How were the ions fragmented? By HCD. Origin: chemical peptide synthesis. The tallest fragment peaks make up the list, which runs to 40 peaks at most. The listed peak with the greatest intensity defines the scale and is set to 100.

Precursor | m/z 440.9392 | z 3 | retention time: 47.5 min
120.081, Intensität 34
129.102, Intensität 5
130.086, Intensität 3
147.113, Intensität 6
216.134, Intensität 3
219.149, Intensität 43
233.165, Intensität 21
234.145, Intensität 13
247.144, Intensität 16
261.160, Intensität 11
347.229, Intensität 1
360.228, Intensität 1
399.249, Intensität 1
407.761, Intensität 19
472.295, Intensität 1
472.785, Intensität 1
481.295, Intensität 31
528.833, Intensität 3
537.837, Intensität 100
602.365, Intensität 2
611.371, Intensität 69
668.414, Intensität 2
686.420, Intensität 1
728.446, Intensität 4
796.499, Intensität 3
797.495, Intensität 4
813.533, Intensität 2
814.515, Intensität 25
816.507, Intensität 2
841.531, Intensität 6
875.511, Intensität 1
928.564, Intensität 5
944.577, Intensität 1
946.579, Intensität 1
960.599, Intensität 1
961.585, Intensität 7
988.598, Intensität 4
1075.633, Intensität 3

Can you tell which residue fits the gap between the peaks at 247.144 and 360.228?
Observed difference: 113.084. Matching residue: leucine or isoleucine (L/I). Residue mass: 113.084.

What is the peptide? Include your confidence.
VFLFPRITISK
Estimated confidence: confident, 99%

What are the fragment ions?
{"y1 +K": 147.11, "y2 +S": 234.15, "y3 +I": 347.23, "y7": 814.52, "y7 2+": 407.76, "y8 +F": 961.59, "y8 2+": 481.30, "y9 2+ +L": 537.84, "y10 2+ +F": 611.37, "b2 +VF": 247.14, "b3 +L": 360.23, "y1-H2O": 129.10, "y1-NH3": 130.09, "y2-H2O": 216.13, "y7-H2O": 796.50, "y7-NH3": 797.50, "y7-NH3 2+": 399.25, "y8-H2O 2+": 472.30, "y8-NH3 2+": 472.79, "y9-H2O 2+": 528.83, "y10-H2O 2+": 602.37, "a2": 219.15, "int. FL-CO": 233.17, "int. FL": 261.16, "immonium F": 120.08}

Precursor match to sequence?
-0.6 ppm, based on a calculated m/z of 440.9395.